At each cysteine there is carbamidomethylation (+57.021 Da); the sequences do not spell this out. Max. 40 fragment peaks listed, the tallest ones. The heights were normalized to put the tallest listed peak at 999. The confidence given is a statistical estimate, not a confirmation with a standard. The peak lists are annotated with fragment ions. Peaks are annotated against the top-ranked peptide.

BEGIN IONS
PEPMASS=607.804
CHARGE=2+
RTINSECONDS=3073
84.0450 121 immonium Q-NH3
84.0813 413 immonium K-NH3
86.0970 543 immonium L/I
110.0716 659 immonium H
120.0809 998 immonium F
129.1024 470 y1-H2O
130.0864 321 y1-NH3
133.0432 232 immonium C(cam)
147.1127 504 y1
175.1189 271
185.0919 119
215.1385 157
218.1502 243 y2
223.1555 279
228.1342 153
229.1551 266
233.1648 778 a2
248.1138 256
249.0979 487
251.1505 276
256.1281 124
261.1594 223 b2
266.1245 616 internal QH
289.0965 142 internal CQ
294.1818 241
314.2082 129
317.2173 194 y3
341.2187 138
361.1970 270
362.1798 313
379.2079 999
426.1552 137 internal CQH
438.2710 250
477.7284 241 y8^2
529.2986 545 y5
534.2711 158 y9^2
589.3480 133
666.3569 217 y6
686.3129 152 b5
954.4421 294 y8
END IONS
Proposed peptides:
* FLCQHPDVAK: near certain
Molecular formula: C54H83N15O15S; Monoisotopic mass: 1213.5914 Da; Residues whose order the peaks leave open: C3-Q4, P6-D7

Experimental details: The sample originates from Homo sapiens. Recorded for this sample: material: peripheral blood mononuclear cell nuclear extract; treatment: none (nuclear proteome); extract: nuclear extract, FASP digest; method: label-free, SAX fractionation; fraction: SAX pH 11. The fragments were produced by HCD.